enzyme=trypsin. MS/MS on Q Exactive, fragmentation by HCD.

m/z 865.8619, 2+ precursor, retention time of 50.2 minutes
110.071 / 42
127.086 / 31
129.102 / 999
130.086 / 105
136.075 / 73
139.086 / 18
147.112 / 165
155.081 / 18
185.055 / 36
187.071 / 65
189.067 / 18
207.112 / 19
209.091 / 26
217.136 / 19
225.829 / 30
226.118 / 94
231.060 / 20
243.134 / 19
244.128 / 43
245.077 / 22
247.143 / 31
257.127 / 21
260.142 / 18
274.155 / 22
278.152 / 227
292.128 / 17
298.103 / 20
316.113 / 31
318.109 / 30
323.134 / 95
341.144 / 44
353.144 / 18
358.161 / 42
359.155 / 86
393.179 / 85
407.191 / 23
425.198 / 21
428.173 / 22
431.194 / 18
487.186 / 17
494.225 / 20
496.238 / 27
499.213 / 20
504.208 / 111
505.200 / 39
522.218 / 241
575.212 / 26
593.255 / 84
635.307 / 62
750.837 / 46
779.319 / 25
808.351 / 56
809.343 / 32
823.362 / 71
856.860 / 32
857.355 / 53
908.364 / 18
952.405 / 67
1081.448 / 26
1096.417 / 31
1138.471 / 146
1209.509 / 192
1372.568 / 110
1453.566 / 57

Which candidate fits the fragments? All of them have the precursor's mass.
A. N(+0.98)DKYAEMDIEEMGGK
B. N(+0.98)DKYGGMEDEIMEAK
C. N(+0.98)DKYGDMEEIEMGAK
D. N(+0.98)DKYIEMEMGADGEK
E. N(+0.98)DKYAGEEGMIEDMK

E
Matching the b and y ions to the spectrum gives 11 for A, 8 for B, 8 for C, 10 for D and 20 for E.

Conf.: 99%
Interpreted peaks: y_1-18 129.10, y_1-17 130.09, immonium Y 136.08, y_1 147.11, internal-GE 187.07, internal-GM 189.07, b_2 231.06, internal-IE 243.13, internal-DK 244.13, internal-ED 245.08, y_2-18 260.14, y_2 278.15, internal-YAG 292.13, internal-GEE-18 298.10, internal-GEE 316.11, internal-EGM 318.11, b_3-18 341.14, internal-IED 358.16, b_3 359.16, y_3 393.18, internal-DKY 407.19, internal-EGMI 431.19, a_4 494.23, b_4-18 504.21, b_4 522.22, b_5 593.26, y_5 635.31, y_13^2 750.84, b_7 779.32, y_14^2 808.35, y_7 823.36, prec-18^2 856.86, prec-17^2 857.36, b_8 908.36, y_8 952.41, y_9 1081.45, b_10 1096.42, y_10 1138.47, b_11 1209.51, y_12 1372.57, b_13 1453.57